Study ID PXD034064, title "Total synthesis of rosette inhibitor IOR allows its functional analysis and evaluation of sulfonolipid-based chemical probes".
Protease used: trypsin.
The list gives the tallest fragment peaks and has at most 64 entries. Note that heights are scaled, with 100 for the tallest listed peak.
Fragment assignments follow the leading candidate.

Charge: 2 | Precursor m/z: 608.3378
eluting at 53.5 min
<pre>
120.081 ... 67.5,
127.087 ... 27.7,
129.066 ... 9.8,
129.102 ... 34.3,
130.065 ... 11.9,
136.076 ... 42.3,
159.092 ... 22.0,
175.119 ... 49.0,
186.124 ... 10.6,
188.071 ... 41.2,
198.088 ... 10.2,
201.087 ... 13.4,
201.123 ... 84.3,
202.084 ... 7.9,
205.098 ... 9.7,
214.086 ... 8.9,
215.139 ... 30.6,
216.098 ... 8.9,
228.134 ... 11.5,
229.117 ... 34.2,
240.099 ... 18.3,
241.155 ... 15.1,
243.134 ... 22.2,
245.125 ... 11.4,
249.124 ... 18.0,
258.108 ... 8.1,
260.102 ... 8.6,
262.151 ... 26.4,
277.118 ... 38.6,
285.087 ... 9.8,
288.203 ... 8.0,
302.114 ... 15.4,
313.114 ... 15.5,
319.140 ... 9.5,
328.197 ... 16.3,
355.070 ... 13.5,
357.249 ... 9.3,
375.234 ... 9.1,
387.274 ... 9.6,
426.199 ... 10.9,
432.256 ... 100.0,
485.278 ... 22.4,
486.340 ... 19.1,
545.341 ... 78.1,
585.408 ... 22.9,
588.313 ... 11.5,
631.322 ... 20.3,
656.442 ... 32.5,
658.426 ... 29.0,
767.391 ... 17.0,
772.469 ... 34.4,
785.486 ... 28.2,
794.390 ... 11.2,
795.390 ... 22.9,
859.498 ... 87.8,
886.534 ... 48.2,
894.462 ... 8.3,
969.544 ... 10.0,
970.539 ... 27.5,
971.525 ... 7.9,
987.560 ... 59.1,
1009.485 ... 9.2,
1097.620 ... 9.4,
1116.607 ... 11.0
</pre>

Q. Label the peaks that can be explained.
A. {"y1": 175.119, "y2": 262.151, "y3": 375.234, "y4": 432.256, "y5": 545.341, "y6": 658.426, "y7": 772.469, "y8": 859.498, "y9": 987.560, "y10": 1116.607, "b2": 229.117, "y2-NH3": 245.125, "y9-H2O": 969.544, "y9-NH3": 970.539, "y9-H2O 2+": 485.278, "b4-H2O": 426.199, "b7-NH3": 767.391, "a2": 201.123, "int(QS-H2O)": 198.088, "int(SN)": 202.084, "int(QS)": 216.098, "int(NL)": 228.134, "int(EQ-H2O)": 240.099, "int(EQ)": 258.108}

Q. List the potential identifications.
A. VEQSNLLGLSR (0.99)

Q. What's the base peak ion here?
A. Identity of m/z 432.256: y4 - the last 4 residues (GLSR), charge 1+.

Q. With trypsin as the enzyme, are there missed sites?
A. There are none.

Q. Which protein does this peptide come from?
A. UBA domain-containing protein (PTSG_09002, F2ULX5, Salpingoeca rosetta), residues 667 to 677.

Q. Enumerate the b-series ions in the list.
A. b2.